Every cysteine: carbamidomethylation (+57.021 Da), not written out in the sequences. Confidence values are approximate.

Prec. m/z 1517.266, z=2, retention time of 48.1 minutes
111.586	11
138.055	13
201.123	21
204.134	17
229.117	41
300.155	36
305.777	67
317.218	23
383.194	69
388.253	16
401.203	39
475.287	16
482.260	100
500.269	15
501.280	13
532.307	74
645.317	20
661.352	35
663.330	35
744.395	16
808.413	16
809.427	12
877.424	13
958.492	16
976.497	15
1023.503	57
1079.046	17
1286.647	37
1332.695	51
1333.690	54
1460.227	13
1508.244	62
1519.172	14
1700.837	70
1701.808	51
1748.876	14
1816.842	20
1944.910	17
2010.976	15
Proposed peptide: DLATVYVDVLKDSGR[+0.9840]DYVSQFEGSALGK
Conf.: 90%
Could also be: -
Elemental formula: C134H209N33O47 | Calculated monoisotopic mass: 3032.4979 Da | Share of listed intensity explained: 80% | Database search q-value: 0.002 | Source protein: Apolipoprotein A-I (APOA1, P02647) | Species: Homo sapiens | Measured neutral mass: 3032.517 Da | Order not fixed by the main ion series: D1-L2, V7-D8, S13-D16, Y17-V18, S19-Q20, G27-K28
Peak annotations: 204.134 = y2, 317.218 = y3, 388.253 = y4, 475.287 = y5, 532.307 = y6, 661.352 = y7, 808.413 = y8, 1023.503 = y10, 1701.808 = y16, 1816.842 = y17, 1944.910 = y18, 1079.046 = y20 2+, 229.117 = b2, 300.155 = b3, 401.203 = b4, 500.269 = b5, 663.330 = b6, 877.424 = b8, 976.497 = b9, 1332.695 = b12, 1748.876 = b16, 2010.976 = b18, 383.194 = b4-H2O, 482.260 = b5-H2O, 645.317 = b6-H2O, 744.395 = b7-H2O, 958.492 = b9-H2O, 201.123 = a2, 1508.244 = prec-H2O 2+, 1333.690 = b12 isotope

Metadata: The biological material was derived from Homo sapiens. Conditions of this sample: material: HDL from plasma; clinical group: hemodialysis, non-diabetic. The proteins were cleaved with trypsin. Data acquired on Q Exactive.